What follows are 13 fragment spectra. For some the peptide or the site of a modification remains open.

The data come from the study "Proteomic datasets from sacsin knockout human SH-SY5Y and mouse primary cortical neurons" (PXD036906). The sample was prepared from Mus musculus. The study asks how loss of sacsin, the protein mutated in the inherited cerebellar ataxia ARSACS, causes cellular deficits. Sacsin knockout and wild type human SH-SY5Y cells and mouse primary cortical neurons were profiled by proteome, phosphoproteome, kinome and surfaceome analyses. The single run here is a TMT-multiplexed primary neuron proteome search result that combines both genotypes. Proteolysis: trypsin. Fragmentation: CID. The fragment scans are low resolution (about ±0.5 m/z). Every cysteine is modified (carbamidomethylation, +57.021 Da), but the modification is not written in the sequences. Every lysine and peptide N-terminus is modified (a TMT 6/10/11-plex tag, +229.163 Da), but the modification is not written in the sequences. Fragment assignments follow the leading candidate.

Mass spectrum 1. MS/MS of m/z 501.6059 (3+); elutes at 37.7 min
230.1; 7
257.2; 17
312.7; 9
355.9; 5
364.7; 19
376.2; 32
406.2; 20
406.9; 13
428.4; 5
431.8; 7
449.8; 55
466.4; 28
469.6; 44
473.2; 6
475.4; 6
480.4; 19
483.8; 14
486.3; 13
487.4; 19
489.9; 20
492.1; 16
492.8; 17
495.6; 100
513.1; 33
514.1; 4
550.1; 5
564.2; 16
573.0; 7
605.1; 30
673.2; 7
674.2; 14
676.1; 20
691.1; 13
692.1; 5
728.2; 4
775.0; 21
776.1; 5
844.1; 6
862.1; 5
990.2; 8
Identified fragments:
ion	m/z
y_1 +K	376.2
y_2 +H	513.1
y_2 2+	257.2
y_4 +SQ	728.2
y_4 2+	364.7
y_6 2+ +AV	449.8
y_8 2+ +MD	573.0
b_2 +EM	489.9
b_3 +D	605.1
b_4 +A	676.1
b_5 +V	775.0
b_6 +S	862.1
b_6 2+	431.8
b_7 +Q	990.2
b_8 2+ +H	564.2
b_6-H2O	844.1
y_2 isotope	514.1
b_5 isotope	776.1
Best match: EMDAVSQHK
Confidence: confident
Other possibilities: none found

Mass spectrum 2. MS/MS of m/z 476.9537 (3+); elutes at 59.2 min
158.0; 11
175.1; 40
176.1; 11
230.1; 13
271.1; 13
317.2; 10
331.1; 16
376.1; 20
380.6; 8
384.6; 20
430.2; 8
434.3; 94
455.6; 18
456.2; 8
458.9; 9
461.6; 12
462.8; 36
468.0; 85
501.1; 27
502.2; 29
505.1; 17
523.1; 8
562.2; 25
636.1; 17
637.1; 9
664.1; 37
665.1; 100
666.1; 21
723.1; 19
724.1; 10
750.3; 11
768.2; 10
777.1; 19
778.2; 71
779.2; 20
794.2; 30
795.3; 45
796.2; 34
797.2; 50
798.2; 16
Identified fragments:
ion	m/z
y_1 +K	376.1
y_2 +E	505.1
y_3 +G	562.2
y_5 2+ +VV	380.6
y_6 2+ +V	430.2
b_5	768.2
b_5 2+	384.6
b_6 2+ +V	434.3
b_7 2+ +G	462.8
b_2-NH3	456.2
b_5-H2O	750.3
y_4 2+ or a_1	331.1
Best match: ENPVVVGEK
Confidence: fairly confident
Other possibilities: none found

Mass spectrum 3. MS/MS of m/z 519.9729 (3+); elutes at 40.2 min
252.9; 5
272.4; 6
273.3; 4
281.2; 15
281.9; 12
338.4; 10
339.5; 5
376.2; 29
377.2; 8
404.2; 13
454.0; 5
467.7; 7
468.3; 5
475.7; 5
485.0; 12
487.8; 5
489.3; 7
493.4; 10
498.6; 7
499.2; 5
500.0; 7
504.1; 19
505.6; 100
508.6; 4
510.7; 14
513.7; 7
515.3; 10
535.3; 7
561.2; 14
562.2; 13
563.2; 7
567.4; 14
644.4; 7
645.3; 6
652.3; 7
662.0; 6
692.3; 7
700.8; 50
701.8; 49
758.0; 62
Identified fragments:
ion	m/z
y_2 +LK	489.3
y_3 +Y	652.3
y_6 2+ +EEV	505.6
b_4 2+	404.2
b_6 2+ +VY	535.3
y_1 or y_4 2+	376.2
Best match: RYEEVYLK
Confidence: confident
Other possibilities: none found

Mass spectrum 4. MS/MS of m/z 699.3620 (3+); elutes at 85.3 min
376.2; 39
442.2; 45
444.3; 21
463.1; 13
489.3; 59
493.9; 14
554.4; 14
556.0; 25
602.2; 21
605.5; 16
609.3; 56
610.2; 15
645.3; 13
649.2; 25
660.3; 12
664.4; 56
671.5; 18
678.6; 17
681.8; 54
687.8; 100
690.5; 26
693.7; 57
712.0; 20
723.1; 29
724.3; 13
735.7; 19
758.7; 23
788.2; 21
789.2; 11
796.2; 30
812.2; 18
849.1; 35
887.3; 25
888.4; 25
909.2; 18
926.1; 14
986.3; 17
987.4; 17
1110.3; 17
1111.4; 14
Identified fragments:
ion	m/z
y_5	609.3
y_6 +N	723.1
y_7 +W	909.2
y_9 +SN	1110.3
y_9 2+	556.0
y_10 2+ +V	605.5
b_2 +LV	442.2
b_3 +C	602.2
b_4 +W	788.2
b_5 +V	887.3
b_6 +V	986.3
b_9 2+ +SNW	687.8
b_13 2+	926.1
y_5 isotope	610.2
y_6 isotope	724.3
b_4 isotope	789.2
y_9 isotope	1111.4
Best match: LVCWVVSNWNPEHAR
Confidence: confident
Other possibilities: none found

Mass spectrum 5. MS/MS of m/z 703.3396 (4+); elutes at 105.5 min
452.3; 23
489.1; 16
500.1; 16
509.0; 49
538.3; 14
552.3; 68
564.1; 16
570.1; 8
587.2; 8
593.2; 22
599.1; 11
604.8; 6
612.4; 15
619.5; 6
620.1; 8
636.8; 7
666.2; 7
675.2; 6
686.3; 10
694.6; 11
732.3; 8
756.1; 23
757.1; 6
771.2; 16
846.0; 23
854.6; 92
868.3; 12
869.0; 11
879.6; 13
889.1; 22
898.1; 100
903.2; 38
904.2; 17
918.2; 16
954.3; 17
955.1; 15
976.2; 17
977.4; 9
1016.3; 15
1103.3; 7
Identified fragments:
ion	m/z
y_4	500.1
y_5 +S	587.2
y_8 +CDN	976.2
y_9 2+ +V	538.3
y_10 2+ +Y	620.1
y_14 2+	854.6
y_15 2+ +S	898.1
y_16 2+ +I	954.3
b_3 +YAE	593.2
b_4 +Y	756.1
b_5 +F	903.2
b_6 +I	1016.3
b_7 +S	1103.3
b_7 2+	552.3
b_9 2+ +PM	666.2
b_12 2+ +LQY	868.3
y_5-NH3	570.1
b_4 isotope	757.1
b_5 isotope	904.2
y_8 isotope	977.4
Best match: YAEYFISPMLQYVCDNSPEVR
Confidence: confident
Other possibilities: none found

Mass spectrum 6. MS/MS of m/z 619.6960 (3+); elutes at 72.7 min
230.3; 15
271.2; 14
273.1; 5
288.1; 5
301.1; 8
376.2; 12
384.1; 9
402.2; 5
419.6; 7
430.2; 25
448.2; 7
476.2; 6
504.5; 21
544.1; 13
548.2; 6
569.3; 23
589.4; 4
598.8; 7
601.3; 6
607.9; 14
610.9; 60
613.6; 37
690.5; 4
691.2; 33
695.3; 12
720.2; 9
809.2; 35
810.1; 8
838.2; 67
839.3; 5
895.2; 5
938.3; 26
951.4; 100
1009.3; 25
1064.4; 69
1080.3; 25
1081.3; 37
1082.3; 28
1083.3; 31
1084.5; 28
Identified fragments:
ion	m/z
y_1 +K	376.2
y_4 +TDQ	720.2
b_3 2+ +DVP	271.2
b_5 2+ +LI	384.1
b_6 2+ +Q	448.2
b_8 2+ +IE	569.3
y_3-H2O	601.3
b_9-H2O 2+	610.9
y_2 or b_7 2+	504.5
parent-H2O 3+	613.6
Best match: DVPLIQIETDQK
Confidence: fairly confident
Other possibilities: none found

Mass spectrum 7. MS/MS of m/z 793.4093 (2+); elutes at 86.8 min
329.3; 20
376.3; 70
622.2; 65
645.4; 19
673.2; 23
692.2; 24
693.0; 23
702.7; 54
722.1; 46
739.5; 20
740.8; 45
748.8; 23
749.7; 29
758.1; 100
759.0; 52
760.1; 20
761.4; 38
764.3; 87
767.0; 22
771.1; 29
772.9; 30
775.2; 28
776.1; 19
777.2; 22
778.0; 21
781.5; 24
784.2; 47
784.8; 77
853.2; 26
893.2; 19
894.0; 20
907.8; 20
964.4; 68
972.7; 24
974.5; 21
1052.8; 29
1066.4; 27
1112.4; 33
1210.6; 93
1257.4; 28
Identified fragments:
ion	m/z
y_1 +K	376.3
y_3 +MD	622.2
y_8	1257.4
b_1 +V	329.3
b_6	964.4
b_8 +MD	1210.6
parent-H2O 2+	784.8
Best match: VGYWNDMDK
Confidence: leaning
Other possibilities: none found

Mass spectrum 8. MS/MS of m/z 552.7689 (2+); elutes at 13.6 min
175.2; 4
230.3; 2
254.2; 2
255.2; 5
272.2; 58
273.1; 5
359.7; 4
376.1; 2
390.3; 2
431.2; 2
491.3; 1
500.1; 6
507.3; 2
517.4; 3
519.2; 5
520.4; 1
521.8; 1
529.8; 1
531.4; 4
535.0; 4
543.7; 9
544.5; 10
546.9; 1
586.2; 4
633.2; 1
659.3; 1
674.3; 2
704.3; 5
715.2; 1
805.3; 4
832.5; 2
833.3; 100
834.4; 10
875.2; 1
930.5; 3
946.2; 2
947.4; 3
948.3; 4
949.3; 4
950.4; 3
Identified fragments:
ion	m/z
y_1 +R	175.2
y_2 +P	272.2
y_5 +NAE	586.2
b_2 +CE	519.2
b_4 +NA	704.3
b_5 +E	833.3
b_6 +P	930.5
y_2-H2O	254.2
y_2-NH3	255.2
a_2	491.3
a_5	805.3
parent-H2O 2+	543.7
parent-NH3 2+	544.5
b_2 isotope	520.4
b_5 isotope	834.4
Best match: CENAEPR
Confidence: confident
Other possibilities: none found

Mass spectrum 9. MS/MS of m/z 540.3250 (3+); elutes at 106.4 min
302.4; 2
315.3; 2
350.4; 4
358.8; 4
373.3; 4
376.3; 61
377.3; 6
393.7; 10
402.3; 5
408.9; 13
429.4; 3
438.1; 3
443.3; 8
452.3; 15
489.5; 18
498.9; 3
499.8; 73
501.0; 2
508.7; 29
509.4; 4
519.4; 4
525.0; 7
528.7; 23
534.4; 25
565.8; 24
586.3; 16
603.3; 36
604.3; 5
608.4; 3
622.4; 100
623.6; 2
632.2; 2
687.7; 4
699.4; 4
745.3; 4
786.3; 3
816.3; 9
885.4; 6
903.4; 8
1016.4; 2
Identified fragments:
ion	m/z
y_1 +K	376.3
y_2 +I	489.5
y_3 +N	603.3
y_4 2+ +L	358.8
y_5 2+ +S	402.3
b_3 +ECI	632.2
b_4 +L	745.3
b_5 +A	816.3
b_5 2+	408.9
b_6 +S	903.4
b_6 2+	452.3
b_7 +L	1016.4
b_7 2+	508.7
b_8 2+ +N	565.8
b_9 2+ +I	622.4
y_3-NH3	586.3
y_4-NH3	699.4
b_6-H2O	885.4
b_6-H2O 2+	443.3
b_7-H2O 2+	499.8
y_5-NH3 2+ or y_5-H2O 2+	393.7
parent-H2O 3+	534.4
y_1 isotope	377.3
Best match: ECILASLNIK
Confidence: confident
Other possibilities: none found

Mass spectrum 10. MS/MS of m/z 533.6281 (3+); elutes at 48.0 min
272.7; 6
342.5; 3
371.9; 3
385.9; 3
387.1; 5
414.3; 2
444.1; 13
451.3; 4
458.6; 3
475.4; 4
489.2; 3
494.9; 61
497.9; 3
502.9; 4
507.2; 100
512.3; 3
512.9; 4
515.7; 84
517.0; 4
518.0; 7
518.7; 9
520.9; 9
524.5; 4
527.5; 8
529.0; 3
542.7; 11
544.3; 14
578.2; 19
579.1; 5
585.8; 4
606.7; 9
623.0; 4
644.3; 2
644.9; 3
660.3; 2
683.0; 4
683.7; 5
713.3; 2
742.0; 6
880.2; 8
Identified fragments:
ion	m/z
y_3 +PDR	387.1
y_4 +G	444.1
y_6 +EA	644.3
y_9 2+ +SGQ	458.6
b_9 2+	542.7
b_10 2+ +A	578.2
b_11 2+ +G	606.7
parent-H2O 3+	527.5
Best match: ALGLVSGQEAGPDR
Confidence: fairly confident
Other possibilities: none found

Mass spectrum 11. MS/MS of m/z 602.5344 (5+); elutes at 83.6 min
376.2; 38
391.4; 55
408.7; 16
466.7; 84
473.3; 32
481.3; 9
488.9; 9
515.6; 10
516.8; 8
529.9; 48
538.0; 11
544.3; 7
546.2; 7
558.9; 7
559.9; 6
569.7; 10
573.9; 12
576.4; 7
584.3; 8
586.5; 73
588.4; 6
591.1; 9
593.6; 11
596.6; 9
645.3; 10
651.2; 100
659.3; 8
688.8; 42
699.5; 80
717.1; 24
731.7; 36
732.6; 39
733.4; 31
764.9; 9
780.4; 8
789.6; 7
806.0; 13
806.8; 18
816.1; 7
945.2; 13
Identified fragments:
ion	m/z
y_1 +K	376.2
y_4 2+ +KLD	481.3
y_8 2+	699.5
y_9 3+ +F	515.6
y_11 3+ +NE	596.6
y_13 3+ +LY	688.8
y_14 3+ +E	731.7
y_15 3+ +V	764.9
b_4	717.1
b_5 +V	816.1
b_5 2+	408.7
b_6 +E	945.2
b_10 2+	732.6
b_11 2+ +F	806.8
b_9-H2O 2+	659.3
y_12 3+ or y_7 2+	651.2
Best match: QETEVELYNEFPEPIKLDK
Confidence: confident
Other possibilities: none found

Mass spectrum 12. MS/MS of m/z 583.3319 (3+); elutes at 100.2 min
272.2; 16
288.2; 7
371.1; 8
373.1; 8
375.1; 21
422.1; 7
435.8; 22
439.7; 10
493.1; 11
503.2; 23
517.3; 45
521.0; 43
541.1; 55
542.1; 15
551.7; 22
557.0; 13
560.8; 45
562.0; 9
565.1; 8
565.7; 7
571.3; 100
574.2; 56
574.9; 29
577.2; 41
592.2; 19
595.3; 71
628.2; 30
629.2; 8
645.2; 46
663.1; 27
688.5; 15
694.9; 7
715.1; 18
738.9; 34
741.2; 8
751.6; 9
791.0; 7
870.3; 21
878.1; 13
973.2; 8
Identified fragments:
ion	m/z
y_2 +PR	272.2
y_3 +T	373.1
y_5 +PA	541.1
y_7 +SS	715.1
y_8 +Y	878.1
y_8 2+	439.7
b_5	741.2
b_6 +E	870.3
b_7 2+ +Y	517.3
b_11 2+	688.5
b_12 2+ +T	738.9
b_9-H2O 2+	595.3
b_8-H2O 2+ or y_10-H2O 2+	551.7
y_10 2+ or b_8 2+	560.8
y_6 or b_4	628.2
parent-H2O 3+	577.2
y_5 isotope	542.1
Best match: TILALEYSSPATPR
Confidence: confident
Other possibilities: none found

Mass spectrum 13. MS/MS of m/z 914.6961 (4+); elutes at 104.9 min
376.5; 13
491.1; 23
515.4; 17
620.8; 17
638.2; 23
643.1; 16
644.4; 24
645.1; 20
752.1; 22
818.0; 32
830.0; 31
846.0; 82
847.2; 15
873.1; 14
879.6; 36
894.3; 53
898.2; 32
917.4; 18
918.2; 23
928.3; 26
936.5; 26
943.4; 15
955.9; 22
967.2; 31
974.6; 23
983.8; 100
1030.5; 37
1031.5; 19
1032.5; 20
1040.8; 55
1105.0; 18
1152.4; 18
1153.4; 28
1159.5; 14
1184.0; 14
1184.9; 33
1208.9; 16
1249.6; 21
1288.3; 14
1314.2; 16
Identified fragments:
ion	m/z
y_2 +DK	491.1
y_3 +F	638.2
y_4 +N	752.1
y_6 +SQ	967.2
y_7 +W	1153.4
y_8 2+ +S	620.8
y_15 2+	983.8
y_16 2+ +N	1040.8
y_17 2+ +Q	1105.0
y_18 2+ +C	1184.9
b_5	818.0
b_6 +V	917.4
b_7 +L	1030.5
b_8 +E	1159.5
b_9 +E	1288.3
b_12 2+ +CQN	846.0
b_13 2+ +P	894.3
b_18 2+	1152.4
b_19 2+ +L	1208.9
b_7 isotope	1031.5
Best match: MESIQVLEECQNPTADEVLSWSQNFDK
Confidence: confident
Other possibilities: none found